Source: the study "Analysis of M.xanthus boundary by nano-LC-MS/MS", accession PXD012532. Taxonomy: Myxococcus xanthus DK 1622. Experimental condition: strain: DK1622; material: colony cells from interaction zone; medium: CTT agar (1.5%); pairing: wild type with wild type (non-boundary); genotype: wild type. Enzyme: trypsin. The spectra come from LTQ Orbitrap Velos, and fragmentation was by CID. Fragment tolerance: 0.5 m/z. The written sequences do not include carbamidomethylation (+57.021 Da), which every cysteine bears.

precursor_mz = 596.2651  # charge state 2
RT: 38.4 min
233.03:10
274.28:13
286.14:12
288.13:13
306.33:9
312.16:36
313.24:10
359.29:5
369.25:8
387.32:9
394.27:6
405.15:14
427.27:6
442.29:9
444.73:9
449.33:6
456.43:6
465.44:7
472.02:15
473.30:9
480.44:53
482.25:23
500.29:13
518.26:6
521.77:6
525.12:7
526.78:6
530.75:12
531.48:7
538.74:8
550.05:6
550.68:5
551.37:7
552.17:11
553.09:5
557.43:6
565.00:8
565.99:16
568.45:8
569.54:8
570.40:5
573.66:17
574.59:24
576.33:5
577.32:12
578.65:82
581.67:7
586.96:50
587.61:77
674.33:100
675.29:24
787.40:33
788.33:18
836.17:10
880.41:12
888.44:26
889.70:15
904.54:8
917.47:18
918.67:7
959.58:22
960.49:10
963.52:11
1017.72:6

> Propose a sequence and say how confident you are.
MTATLSCDHR 99%

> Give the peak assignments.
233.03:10 b(2)
274.28:13 unknown
286.14:12 b(3)-H2O
288.13:13 unknown
306.33:9 unknown
312.16:36 y(2)
313.24:10 unknown
359.29:5 unknown
369.25:8 unknown
387.32:9 b(4)-H2O
394.27:6 y(6)++
405.15:14 b(4)
427.27:6 y(3)
442.29:9 unknown
444.73:9 y(7)++
449.33:6 unknown
456.43:6 unknown
465.44:7 unknown
472.02:15 unknown
473.30:9 unknown
480.44:53 y(8)++
482.25:23 unknown
500.29:13 b(5)-H2O
518.26:6 b(5)
521.77:6 unknown
525.12:7 unknown
526.78:6 unknown
530.75:12 y(9)++
531.48:7 unknown
538.74:8 unknown
550.05:6 unknown
550.68:5 unknown
551.37:7 unknown
552.17:11 unknown
553.09:5 unknown
557.43:6 unknown
565.00:8 unknown
565.99:16 unknown
568.45:8 unknown
569.54:8 unknown
570.40:5 unknown
573.66:17 unknown
574.59:24 unknown
576.33:5 unknown
577.32:12 unknown
578.65:82 unknown
581.67:7 unknown
586.96:50 unknown
587.61:77 prec-H2O++
674.33:100 y(5)
675.29:24 y(5) M+1
787.40:33 y(6)
788.33:18 y(6) M+1
836.17:10 unknown
880.41:12 b(8)
888.44:26 y(7)
889.70:15 unknown
904.54:8 unknown
917.47:18 unknown
918.67:7 unknown
959.58:22 y(8)
960.49:10 y(8) M+1
963.52:11 unknown
1017.72:6 unknown